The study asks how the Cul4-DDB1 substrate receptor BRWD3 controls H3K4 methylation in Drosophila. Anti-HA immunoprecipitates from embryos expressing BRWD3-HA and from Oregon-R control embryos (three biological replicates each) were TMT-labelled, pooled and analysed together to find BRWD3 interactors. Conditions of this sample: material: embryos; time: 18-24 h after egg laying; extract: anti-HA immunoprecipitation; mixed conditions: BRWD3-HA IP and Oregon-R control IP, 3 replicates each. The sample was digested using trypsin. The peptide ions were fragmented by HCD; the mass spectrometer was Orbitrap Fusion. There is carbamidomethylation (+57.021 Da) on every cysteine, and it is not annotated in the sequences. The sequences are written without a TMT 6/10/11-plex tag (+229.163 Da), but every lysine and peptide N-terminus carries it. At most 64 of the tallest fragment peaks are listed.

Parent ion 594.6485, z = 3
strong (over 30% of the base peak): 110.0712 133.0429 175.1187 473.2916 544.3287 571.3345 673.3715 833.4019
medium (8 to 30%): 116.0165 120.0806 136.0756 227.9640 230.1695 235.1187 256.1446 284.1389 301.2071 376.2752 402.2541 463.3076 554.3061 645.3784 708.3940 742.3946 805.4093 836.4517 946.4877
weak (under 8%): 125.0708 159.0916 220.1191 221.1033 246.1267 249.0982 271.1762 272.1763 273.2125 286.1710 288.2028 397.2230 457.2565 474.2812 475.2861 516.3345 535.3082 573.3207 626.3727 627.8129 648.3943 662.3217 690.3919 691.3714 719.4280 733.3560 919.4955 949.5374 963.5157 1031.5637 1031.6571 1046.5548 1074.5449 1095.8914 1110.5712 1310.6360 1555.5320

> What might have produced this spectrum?
* ATAAECLQHPWLR 99%

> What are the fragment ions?
175.1187 y1
288.2028 y2
474.2812 y3
571.3345 y4
286.1710 y4++
708.3940 y5
836.4517 y6
949.5374 y7
301.2071 b1
402.2541 b2
473.2916 b3
544.3287 b4
673.3715 b5
833.4019 b6
946.4877 b7
1074.5449 b8
271.1762 y2-NH3
457.2565 y3-NH3
554.3061 y4-NH3
691.3714 y5-NH3
273.2125 a1
516.3345 a4
645.3784 a5
805.4093 a6
1046.5548 a8
235.1187 HP internal
256.1446 PW-CO internal
284.1389 PW internal
397.2230 PWL internal
110.0712 Imm-H
133.0429 Imm-C(cam)
159.0916 Imm-W
230.1695 intact tag